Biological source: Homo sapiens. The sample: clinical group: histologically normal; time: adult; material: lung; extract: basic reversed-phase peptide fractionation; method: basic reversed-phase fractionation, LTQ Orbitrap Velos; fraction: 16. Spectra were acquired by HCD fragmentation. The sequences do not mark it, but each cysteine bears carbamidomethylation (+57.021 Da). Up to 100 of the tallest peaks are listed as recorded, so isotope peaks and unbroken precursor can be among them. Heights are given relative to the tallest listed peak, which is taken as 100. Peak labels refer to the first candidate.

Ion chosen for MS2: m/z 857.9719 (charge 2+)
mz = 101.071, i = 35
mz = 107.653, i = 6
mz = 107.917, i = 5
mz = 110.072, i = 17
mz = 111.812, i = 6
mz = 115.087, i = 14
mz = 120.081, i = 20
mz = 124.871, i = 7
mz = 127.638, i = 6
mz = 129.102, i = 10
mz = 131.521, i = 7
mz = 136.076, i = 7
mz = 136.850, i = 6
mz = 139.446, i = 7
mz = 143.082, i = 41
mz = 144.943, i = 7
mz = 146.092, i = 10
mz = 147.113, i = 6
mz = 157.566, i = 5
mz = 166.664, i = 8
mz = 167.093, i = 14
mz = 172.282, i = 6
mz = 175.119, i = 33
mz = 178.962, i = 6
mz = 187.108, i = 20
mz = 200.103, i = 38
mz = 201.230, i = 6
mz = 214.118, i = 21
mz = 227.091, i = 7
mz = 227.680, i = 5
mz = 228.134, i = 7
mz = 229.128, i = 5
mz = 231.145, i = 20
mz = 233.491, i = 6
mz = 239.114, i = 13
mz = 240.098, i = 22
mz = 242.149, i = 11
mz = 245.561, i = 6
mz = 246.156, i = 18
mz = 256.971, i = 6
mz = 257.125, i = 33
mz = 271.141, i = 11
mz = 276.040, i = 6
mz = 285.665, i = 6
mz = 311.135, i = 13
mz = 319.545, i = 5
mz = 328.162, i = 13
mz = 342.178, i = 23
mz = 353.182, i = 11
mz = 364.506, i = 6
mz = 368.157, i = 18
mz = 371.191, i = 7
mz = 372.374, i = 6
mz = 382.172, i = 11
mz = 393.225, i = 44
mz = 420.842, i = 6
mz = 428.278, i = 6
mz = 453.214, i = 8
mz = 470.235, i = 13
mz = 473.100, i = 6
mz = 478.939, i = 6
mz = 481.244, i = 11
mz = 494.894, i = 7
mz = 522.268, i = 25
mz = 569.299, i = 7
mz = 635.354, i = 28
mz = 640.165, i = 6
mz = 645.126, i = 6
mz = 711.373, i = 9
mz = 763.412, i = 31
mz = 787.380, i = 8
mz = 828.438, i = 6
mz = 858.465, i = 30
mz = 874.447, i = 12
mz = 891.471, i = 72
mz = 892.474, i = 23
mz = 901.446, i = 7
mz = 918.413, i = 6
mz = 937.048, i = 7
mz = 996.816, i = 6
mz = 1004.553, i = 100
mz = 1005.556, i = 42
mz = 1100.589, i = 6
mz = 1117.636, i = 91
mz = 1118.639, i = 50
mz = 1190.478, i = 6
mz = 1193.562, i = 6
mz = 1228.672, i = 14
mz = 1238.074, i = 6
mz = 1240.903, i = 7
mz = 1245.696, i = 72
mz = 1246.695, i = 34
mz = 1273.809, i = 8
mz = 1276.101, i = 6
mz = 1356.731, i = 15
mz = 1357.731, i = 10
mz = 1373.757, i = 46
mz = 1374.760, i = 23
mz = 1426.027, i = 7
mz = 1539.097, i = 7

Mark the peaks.
- 175.119: y1 +R
- 246.156: y2 +A
- 393.225: y3 +F
- 522.268: y4 +E
- 635.354: y5 +L
- 763.412: y6 +Q
- 891.471: y7 +Q
- 1004.553: y8 +L
- 1117.636: y9 +L
- 1245.696: y10 +Q
- 1373.757: y11 +Q
- 143.082: b2 +AA
- 214.118: b3 +A
- 342.178: b4 +Q
- 470.235: b5 +Q
- 711.373: b7 +QL
- 229.128: y2-NH3
- 874.447: y7-NH3
- 1228.672: y10-NH3
- 1356.731: y11-NH3
- 453.214: b5-NH3
- 115.087: a2
- 200.103: AQ internal
- 242.149: QL internal
- 257.125: QQ internal
- 271.141: AAQ internal
- 328.162: AQQ internal
- 353.182: QLE-H2O internal
- 371.191: QLE internal
- 101.071: imm Q
- 120.081: imm F
- 892.474: y7 M+1
- 1005.556: y8 M+1
- 1118.639: y9 M+1
- 1246.695: y10 M+1
- 1357.731: y11-NH3 M+1
- 1374.760: y11 M+1

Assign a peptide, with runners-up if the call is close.
AAAQQQLLQQLEFAR
Assignment confidence: high
Close rivals: nothing close

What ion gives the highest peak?
The peak at m/z 1004.553 is y8: the last 8 residues (LQQLEFAR), charge 1+.

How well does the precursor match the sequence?
The expected m/z is 857.9654, making the error +7.6 ppm.

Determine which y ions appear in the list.
y1, y2, y3, y4, y5, y6, y7, y8, y9, y10 and y11.